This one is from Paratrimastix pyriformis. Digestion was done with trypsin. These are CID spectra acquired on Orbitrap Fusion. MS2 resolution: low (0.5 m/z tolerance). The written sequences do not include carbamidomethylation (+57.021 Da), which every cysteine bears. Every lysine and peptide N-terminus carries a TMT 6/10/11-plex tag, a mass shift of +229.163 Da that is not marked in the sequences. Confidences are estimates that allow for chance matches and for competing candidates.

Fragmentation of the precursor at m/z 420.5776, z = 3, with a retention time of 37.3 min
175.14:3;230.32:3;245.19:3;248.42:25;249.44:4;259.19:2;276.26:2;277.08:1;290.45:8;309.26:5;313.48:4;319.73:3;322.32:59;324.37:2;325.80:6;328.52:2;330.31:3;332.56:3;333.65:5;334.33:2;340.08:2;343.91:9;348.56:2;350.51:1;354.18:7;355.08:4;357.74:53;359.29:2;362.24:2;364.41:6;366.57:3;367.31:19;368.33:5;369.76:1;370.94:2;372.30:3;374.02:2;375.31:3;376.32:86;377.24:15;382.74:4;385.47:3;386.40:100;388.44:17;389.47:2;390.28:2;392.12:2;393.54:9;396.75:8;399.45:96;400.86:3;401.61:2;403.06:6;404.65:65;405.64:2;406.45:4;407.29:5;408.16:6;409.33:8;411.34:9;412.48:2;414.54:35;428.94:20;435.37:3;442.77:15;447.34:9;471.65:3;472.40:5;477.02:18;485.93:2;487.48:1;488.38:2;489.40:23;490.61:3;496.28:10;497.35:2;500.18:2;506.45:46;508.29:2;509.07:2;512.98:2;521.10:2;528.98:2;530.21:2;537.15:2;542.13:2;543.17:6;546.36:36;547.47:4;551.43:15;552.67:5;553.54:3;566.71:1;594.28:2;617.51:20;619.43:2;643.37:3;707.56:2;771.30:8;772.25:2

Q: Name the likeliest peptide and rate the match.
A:
1. HEM(+15.99)AGIK, 0.99

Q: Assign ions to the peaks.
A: 376.32 = y(1)+, 489.40 = y(2)+, 546.36 = y(3)+, 617.51 = y(4)+, 309.26 = y(4)++, 382.74 = y(5)++, 447.34 = y(6)++, 367.31 = b(1)+, 496.28 = b(2)+, 643.37 = b(3)+, 322.32 = b(3)++, 357.74 = b(4)++, 771.30 = b(5)+, 386.40 = b(5)++, 442.77 = b(6)++, 472.40 = y(2)-NH3+, 414.54 = p-H2O+++, 368.33 = b(1)+ iso1, 377.24 = y(1)+ iso1, 497.35 = b(2)+ iso1, 547.47 = y(3)+ iso1, 772.25 = b(5)+ iso1

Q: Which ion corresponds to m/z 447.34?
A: The peak at m/z 447.34 belongs to y(6)++, i.e. the last 6 residues (EMAGIK), charge 2+.

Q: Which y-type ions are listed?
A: y1, y2, y3, y4, y5 and y6.